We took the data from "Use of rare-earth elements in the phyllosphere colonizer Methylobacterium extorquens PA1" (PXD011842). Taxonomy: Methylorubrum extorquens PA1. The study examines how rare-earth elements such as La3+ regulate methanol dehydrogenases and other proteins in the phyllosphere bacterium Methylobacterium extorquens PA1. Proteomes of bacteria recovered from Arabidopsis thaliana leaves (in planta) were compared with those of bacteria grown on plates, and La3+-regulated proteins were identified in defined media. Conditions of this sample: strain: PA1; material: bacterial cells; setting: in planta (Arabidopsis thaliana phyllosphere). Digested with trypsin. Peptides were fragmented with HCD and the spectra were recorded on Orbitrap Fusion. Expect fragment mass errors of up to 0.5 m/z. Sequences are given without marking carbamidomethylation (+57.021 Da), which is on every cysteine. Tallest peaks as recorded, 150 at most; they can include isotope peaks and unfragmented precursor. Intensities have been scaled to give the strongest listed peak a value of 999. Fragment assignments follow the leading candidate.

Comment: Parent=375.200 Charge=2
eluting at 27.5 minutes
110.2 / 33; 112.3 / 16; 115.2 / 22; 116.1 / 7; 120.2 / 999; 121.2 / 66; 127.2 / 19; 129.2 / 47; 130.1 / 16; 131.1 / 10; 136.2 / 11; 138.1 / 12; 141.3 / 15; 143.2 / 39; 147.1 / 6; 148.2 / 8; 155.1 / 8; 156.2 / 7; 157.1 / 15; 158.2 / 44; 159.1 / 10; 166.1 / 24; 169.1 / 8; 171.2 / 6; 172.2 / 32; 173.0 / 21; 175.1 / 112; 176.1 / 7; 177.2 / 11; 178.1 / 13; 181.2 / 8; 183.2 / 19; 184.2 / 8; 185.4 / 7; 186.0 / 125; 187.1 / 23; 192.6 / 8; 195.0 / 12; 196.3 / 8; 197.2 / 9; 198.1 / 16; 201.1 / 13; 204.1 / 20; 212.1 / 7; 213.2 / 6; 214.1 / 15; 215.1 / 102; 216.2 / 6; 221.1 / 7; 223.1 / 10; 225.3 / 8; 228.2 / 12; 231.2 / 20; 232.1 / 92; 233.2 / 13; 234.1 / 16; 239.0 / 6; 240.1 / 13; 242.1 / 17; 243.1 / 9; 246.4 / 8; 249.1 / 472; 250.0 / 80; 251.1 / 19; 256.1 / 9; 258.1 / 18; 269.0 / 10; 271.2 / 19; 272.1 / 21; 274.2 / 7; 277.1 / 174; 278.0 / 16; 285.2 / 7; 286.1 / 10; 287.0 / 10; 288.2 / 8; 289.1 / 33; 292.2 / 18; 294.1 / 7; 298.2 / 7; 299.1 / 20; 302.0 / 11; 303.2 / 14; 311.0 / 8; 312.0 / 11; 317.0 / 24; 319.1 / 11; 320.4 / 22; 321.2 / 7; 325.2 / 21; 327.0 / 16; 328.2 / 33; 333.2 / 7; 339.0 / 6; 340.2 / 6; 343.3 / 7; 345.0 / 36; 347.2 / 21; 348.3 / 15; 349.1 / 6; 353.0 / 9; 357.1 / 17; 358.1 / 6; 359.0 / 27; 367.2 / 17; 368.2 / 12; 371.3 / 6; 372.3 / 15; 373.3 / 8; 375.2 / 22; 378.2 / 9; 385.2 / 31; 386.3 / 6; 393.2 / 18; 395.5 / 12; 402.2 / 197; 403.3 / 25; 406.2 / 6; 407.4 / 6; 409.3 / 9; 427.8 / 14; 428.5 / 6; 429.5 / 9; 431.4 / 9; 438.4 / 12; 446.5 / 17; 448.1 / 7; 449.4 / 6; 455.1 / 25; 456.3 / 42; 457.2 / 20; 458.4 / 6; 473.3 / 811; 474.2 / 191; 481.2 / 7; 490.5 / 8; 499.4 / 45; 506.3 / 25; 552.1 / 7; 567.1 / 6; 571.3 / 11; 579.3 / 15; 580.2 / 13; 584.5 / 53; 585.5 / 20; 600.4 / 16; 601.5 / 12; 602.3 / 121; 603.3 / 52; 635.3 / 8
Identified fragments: y1 175.1, y2 232.1, y4 402.2, y5 473.3, y6 602.3, b2 277.1, y1-NH3 158.2, y2-NH3 215.1, y3-NH3 328.2, y4-NH3 385.2, y5-NH3 456.3, a2 249.1, y4-NH3+i 386.3, y4+i 403.3, y5+i 474.2, y6+i 603.3
Suggested sequence: FEAGIGR
Estimated confidence: confident, 99%
Alternative assignments: none found
Elemental formula: C33H52N10O10
Calculated mass: 748.3868 Da
Backbone bonds with an ion: 5 of 6
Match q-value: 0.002
Neutral mass: 748.385 Da